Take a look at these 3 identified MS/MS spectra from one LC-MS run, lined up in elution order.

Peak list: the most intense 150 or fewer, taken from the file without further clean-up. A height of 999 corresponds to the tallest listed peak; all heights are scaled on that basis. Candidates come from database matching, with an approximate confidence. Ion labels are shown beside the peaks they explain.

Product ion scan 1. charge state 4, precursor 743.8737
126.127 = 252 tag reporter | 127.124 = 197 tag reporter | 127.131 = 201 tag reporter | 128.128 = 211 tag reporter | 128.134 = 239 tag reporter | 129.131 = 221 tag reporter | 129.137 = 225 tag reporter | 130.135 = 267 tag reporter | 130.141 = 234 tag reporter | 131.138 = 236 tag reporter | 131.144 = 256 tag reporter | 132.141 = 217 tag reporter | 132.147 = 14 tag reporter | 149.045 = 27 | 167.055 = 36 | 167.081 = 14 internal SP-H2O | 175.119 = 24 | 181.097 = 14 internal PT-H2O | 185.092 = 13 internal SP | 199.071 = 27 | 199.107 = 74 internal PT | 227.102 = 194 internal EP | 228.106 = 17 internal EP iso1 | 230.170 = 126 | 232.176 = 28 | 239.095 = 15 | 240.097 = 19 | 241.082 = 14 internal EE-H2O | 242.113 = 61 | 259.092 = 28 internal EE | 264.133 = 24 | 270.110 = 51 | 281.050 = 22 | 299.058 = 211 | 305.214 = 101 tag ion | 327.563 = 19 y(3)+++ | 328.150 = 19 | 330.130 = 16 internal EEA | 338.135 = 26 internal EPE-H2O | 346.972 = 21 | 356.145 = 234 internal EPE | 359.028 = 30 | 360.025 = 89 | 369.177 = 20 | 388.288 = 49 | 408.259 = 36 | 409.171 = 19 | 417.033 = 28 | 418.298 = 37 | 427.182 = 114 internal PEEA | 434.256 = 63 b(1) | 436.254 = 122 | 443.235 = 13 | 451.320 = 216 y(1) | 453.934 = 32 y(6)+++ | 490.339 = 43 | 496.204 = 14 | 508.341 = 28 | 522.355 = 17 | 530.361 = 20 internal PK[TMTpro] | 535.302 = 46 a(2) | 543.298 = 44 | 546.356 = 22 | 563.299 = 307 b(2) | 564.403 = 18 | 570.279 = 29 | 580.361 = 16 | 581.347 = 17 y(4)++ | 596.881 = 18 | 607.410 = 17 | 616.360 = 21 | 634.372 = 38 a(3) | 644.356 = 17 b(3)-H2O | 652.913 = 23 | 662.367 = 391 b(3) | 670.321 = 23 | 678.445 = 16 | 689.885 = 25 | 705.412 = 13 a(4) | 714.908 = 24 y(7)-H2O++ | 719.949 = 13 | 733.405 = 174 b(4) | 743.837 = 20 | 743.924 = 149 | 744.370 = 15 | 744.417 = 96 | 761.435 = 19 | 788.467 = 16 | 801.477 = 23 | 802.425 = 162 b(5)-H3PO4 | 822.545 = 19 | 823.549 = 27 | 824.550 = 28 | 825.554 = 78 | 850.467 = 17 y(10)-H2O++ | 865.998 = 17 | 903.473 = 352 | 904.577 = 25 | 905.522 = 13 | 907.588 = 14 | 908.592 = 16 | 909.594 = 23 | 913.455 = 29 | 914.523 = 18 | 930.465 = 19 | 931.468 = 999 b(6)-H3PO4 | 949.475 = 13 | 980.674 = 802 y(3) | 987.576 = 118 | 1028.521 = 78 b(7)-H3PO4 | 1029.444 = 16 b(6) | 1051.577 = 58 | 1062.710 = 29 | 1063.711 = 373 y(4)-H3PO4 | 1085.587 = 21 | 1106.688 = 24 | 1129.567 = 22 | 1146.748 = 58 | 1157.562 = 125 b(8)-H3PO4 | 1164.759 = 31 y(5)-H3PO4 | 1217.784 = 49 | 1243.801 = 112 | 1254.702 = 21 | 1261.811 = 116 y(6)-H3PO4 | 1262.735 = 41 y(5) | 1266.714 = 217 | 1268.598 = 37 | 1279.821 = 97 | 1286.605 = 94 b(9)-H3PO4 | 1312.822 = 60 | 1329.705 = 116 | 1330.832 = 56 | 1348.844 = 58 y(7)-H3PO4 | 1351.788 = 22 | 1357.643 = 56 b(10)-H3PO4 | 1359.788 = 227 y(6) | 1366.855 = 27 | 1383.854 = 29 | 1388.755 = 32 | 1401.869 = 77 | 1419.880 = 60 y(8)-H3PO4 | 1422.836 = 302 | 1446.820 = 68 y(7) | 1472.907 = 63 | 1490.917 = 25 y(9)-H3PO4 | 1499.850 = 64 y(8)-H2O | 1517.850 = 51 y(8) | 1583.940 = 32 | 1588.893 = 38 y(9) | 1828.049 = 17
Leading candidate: [TMTpro]-EEVAS[Phospho]EPEEAASPTT[Phospho]PK[TMTpro]K[TMTpro]
Assignment confidence: highly likely, 90%
Monoisotopic mass: 2971.4650 Da | Mass error: +0.2 ppm | Backbone bonds with an ion: 13 of 17 | Species: Mus musculus

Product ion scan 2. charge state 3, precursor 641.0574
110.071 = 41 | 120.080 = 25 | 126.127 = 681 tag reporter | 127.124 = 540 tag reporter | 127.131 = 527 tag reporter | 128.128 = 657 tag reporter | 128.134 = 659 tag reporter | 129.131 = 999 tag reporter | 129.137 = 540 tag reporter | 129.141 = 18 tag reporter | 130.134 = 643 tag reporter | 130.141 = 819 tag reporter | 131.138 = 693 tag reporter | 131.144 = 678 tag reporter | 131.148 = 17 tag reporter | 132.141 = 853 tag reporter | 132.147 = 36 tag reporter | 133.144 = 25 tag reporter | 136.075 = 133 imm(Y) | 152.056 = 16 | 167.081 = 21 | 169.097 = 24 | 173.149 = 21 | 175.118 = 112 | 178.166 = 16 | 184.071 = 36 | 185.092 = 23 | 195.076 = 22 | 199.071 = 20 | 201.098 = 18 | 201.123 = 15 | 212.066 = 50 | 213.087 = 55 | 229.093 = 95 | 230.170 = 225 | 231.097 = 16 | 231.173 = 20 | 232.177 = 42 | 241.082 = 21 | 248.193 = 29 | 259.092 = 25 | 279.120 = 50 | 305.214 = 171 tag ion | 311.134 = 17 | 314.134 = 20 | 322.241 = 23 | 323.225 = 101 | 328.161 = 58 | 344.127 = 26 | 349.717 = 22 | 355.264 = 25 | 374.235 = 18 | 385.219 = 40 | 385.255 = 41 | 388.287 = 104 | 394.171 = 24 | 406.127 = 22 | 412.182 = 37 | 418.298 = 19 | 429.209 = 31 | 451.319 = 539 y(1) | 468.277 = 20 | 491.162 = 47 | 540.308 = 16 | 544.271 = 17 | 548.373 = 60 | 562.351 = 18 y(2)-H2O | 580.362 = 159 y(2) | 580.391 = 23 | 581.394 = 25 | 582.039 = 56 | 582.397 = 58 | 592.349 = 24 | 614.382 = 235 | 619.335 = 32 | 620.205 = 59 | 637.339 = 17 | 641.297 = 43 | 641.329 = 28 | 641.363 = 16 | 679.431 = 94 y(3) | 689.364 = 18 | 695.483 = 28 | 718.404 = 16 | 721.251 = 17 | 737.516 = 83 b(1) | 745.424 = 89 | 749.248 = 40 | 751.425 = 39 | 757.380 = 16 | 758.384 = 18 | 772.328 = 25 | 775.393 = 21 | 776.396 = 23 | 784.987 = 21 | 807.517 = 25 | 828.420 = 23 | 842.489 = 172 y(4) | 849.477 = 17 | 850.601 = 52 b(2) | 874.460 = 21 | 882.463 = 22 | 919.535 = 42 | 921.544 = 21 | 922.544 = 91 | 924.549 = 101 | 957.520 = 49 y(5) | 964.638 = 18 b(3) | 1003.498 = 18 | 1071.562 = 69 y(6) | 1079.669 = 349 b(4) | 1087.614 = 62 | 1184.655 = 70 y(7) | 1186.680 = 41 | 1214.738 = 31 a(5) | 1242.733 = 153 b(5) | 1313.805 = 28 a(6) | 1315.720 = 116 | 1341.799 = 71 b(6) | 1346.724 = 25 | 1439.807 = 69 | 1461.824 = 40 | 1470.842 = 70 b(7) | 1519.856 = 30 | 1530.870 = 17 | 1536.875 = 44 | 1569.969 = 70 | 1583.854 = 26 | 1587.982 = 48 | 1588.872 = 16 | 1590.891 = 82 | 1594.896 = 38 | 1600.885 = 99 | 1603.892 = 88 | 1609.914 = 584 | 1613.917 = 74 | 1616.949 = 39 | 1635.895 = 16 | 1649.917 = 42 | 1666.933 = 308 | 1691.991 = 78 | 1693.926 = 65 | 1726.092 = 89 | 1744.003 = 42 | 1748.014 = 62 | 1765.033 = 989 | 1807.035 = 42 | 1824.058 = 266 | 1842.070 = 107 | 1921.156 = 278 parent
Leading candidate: [TMTpro]-K[TMTpro]INDYVEK[TMTpro]
Assignment confidence: almost certain, 99%
Monoisotopic mass: 1920.1502 Da | Mass error: +0.1 ppm | Backbone bonds with an ion: 7 of 7 | Species: Bos taurus

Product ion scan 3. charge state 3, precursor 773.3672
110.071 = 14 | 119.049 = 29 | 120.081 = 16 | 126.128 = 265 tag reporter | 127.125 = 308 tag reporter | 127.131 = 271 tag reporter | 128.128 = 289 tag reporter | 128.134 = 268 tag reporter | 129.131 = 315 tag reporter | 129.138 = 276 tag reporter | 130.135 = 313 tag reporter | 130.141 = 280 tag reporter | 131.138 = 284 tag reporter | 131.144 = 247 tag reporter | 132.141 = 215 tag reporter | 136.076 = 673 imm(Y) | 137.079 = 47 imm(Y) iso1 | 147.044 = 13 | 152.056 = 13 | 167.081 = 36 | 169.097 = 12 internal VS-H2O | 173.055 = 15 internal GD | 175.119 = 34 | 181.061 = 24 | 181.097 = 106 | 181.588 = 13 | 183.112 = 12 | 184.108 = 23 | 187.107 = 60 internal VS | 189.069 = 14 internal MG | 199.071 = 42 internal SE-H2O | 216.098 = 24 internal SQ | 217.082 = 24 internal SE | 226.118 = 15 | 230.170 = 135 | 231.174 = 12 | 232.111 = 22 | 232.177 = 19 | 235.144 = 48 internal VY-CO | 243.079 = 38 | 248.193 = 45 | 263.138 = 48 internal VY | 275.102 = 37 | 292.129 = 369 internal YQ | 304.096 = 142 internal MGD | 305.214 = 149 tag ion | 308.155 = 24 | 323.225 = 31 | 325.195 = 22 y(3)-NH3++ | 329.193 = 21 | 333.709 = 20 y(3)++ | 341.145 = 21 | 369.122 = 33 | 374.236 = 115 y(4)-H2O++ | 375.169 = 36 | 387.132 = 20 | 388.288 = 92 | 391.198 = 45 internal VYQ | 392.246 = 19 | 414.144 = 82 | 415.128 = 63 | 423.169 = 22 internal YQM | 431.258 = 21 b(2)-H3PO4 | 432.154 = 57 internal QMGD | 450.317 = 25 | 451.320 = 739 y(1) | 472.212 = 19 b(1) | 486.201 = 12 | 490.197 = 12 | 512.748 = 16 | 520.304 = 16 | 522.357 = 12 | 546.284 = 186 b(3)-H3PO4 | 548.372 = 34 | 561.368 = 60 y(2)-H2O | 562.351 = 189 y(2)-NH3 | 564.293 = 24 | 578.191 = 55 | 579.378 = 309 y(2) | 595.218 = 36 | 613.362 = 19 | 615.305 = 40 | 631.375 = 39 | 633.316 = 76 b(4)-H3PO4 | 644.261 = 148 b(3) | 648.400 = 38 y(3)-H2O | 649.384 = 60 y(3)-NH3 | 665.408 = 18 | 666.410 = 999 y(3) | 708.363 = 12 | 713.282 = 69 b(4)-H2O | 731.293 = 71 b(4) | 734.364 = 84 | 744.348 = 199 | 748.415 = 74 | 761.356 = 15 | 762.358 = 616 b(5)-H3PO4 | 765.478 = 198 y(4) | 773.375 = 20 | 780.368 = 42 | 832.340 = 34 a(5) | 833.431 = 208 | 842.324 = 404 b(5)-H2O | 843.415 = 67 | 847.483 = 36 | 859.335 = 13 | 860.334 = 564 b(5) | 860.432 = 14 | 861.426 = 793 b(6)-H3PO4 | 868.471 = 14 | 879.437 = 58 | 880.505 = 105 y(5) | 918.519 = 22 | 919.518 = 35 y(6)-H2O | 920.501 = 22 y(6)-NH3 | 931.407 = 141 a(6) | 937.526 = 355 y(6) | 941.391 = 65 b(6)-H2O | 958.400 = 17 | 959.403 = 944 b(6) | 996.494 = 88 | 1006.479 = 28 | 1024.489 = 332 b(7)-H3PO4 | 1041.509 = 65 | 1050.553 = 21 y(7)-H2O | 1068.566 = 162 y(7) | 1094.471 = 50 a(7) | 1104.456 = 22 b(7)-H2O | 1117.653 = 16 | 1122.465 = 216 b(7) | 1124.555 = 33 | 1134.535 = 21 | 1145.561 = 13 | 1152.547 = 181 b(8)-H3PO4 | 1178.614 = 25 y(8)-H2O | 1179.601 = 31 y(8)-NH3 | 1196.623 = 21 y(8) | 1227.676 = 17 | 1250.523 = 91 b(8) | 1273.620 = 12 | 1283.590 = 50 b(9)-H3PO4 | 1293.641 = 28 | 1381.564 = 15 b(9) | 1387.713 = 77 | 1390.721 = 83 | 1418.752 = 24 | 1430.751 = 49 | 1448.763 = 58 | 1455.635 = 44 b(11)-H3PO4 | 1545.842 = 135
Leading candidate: [TMTpro]-S[Phospho]GDSEVYQMGDVSQK[TMTpro]
Assignment confidence: almost certain, 99%
Monoisotopic mass: 2317.0794 Da | Mass error: +0.1 ppm | Backbone bonds with an ion: 13 of 14 | Species: Mus musculus

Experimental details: Sampled organism(s): Mus musculus. The sample: material: chondrocytes; extract: phosphopeptide enriched (Fe-NTA); fraction: 11. The peptides come from proteins digested with trypsin. The measurements were made on Orbitrap Fusion Lumos.